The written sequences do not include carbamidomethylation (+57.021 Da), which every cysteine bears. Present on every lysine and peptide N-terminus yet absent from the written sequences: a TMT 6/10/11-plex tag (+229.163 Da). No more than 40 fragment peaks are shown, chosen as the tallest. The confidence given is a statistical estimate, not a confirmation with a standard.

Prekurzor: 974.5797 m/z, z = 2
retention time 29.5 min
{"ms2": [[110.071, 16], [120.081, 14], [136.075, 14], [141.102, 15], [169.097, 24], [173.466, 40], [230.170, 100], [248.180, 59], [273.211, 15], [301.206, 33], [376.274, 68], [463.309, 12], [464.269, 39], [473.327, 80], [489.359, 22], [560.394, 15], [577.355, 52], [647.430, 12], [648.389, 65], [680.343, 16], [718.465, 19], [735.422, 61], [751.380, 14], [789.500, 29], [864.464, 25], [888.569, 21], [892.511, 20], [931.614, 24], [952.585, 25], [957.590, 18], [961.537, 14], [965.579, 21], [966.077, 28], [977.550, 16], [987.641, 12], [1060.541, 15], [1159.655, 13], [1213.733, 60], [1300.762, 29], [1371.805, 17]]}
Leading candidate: AYLASPEVVAASALK
Assignment confidence: confident
Modifications: only the fixed ones
Calculated mass: 1947.1447 Da
Error: +0.1 ppm
Intensity explained: 63%
Bonds covered: 13 of 14
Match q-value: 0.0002
Protein: Homoaconitase, mitochondrial (CTHT_0069590, G0SHD0)
Position in protein: 508-522
Organism: Chaetomium thermophilum
Measured neutral mass: 1947.145 Da
Order not shown by the fragments: P6-E7
Identified fragments: 136.075 is imm(Y), 230.170 is intact tag, 273.211 is a1+, 301.206 is b1+, 376.274 is y1+, 464.269 is b2+, 489.359 is y2+, 560.394 is y3+, 577.355 is b3+, 647.430 is y4+, 648.389 is b4+, 718.465 is y5+, 735.422 is b5+, 789.500 is y6+, 888.569 is y7+, 965.579 is p-H2O++, 966.077 is p-H2O++ iso1, 987.641 is y8+, 1159.655 is b9+, 1213.733 is y10+, 1300.762 is y11+, 1371.805 is y12+

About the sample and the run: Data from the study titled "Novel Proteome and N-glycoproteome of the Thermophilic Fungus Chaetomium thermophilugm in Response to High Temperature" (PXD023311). Source species: Thermochaetoides thermophila. The sample: strain: CGMCC 3.17990; material: mycelium; medium: CCM medium; time: 3 days growth; temperature: 30, 50 and 55 °C mixed in one TMT set; fraction: 15. Protease for the digest: trypsin. Mass spectrometer: Q Exactive Plus. Fragmentation method: HCD.